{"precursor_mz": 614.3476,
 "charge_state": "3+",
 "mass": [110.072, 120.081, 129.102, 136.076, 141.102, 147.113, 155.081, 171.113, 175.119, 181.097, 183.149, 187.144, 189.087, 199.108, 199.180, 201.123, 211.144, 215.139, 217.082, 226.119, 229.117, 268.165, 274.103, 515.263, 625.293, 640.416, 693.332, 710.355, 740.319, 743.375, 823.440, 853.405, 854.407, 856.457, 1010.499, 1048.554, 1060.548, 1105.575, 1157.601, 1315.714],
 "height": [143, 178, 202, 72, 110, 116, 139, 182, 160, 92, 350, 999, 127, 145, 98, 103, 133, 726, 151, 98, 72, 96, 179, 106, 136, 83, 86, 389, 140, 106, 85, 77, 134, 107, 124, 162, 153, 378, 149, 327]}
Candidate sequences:
1. TLLPTPIGPQLPNHTNK, strong, 90%
Calculated mass: 1840.0207 Da
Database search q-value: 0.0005
Neutral mass: 1840.021 Da
Order not shown by the fragments: T1-L2, L3-T5, P6-I7, P9-Q10, P12-N16
Annotation: Imm-H (110.072), y(1)-H2O (129.102), y(1) (147.113), internal GP (155.081), internal IG (171.113), internal PT-H2O (181.097), internal LP-CO (183.149), a(2) (187.144), internal PT (199.108), internal LP (211.144), b(2) (215.139), internal PQ (226.119), internal PIG (268.165), y(6)-NH3 (693.332), y(6) (710.355), y(7) (823.440), y(9) (1048.554), y(10) (1105.575), y(12) (1315.714)

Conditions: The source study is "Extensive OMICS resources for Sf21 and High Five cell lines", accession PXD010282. Species in the dataset: Spodoptera frugiperda and Trichoplusia ni. The sample: strain: Sf21; material: cells; extract: tryptic peptides, high pH reversed-phase prefractionated; method: MaxQuant Andromeda peak list, HCD FTMS. The sample was digested using trypsin. These are deconvoluted peaks, so an ion of higher charge, the precursor included, can appear at its 1+ m/z.